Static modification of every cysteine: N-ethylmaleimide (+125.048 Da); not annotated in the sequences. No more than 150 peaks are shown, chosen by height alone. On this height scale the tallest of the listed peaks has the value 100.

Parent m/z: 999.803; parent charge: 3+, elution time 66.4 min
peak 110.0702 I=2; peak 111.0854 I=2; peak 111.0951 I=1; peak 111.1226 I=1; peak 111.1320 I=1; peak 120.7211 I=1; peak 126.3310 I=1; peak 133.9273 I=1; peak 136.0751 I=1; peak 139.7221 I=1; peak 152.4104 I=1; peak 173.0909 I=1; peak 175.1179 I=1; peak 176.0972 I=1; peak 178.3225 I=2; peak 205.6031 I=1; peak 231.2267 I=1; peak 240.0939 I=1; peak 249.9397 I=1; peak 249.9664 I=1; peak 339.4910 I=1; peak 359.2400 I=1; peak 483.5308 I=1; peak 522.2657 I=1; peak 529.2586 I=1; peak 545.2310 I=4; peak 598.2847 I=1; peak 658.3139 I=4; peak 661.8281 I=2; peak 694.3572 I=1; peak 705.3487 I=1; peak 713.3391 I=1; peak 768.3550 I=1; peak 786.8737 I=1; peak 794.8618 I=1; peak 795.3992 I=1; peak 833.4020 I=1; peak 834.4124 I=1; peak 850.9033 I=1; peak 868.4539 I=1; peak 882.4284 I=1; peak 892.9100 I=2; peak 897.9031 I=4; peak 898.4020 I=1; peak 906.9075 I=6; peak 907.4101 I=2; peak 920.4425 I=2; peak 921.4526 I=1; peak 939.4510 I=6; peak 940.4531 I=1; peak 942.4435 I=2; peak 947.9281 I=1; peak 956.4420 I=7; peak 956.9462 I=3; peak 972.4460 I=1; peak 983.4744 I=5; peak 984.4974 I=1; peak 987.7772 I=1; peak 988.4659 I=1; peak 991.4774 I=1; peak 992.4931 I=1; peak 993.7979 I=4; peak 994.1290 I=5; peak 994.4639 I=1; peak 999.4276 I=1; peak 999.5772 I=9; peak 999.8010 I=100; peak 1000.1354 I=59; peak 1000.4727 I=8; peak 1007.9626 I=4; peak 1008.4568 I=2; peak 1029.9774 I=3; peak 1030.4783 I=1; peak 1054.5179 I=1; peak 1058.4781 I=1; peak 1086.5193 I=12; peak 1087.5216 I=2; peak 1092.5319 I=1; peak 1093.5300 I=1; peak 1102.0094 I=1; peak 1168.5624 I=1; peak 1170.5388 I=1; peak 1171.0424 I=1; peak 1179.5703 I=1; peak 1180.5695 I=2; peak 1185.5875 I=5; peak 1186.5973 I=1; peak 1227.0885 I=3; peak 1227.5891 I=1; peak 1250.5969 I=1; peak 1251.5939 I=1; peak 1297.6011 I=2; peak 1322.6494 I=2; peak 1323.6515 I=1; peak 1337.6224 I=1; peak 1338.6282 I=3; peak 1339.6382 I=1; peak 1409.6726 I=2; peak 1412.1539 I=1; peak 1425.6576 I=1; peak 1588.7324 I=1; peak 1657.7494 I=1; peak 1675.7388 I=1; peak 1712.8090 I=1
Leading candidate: RGESDIPIDAGGEQYSHVFGSTATAFER - 0.99
Mods: none
Elemental formula: C129H193N37O46
Intensity explained: 87%
Cleavages seen: 18 of 27
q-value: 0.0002
Order not fixed by the main ion series: R1-D5, P7-I8, A23-T24, A25-E27
Interpreted peaks:
175.1179: y1
522.2657: y4
694.3572: y6
795.3992: y7
882.4284: y8
939.4510: y9
1086.5193: y10
1185.5875: y11
1322.6494: y12
661.8281: y12 2+
1409.6726: y13
705.3487: y13 2+
786.8737: y14 2+
850.9033: y15 2+
972.4460: y18 2+
1007.9626: y19 2+
1170.5388: y22 2+
1227.0885: y23 2+
545.2310: b5
658.3139: b6
868.4539: b8
983.4744: b9
1054.5179: b10
1168.5624: b12
1297.6011: b13
1425.6576: b14
713.3391: b14 2+
1588.7324: b15
794.8618: b15 2+
1675.7388: b16
906.9075: b17 2+
956.4420: b18 2+
1029.9774: b19 2+
1058.4781: b20 2+
1102.0094: b21 2+
1412.1539: b27 2+
1093.5300: b11-H2O
1657.7494: b16-H2O
897.9031: b17-H2O 2+
947.9281: b18-NH3 2+
1338.6282: b26-H2O 2+
993.7979: precursor-H2O 3+
999.8010: precursor 3+
173.0909: TA internal
110.0702: imm. H
136.0751: imm. Y
898.4020: b17-H2O 2+ isotope
907.4101: b17 2+ isotope
940.4531: y9 isotope
956.9462: b18 2+ isotope
994.1290: precursor-H2O 3+ isotope
994.4639: precursor-H2O 3+ 2nd isotope
1000.1354: precursor 3+ isotope
1000.4727: precursor 3+ 2nd isotope
1008.4568: y19 2+ isotope
1030.4783: b19 2+ isotope
1087.5216: y10 isotope
1171.0424: y22 2+ isotope
1186.5973: y11 isotope
1227.5891: y23 2+ isotope
1323.6515: y12 isotope

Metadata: Species listed for the study: Yarrowia lipolytica and Rhodotorula toruloides. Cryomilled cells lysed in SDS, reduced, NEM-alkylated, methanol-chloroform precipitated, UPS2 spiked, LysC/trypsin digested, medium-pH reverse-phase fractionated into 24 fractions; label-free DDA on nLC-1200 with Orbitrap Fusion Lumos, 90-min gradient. Sample details: strain: IFO0880; material: cells; method: label-free data-dependent acquisition, Orbitrap Fusion Lumos. Digested with trypsin. How were the ions fragmented? By HCD.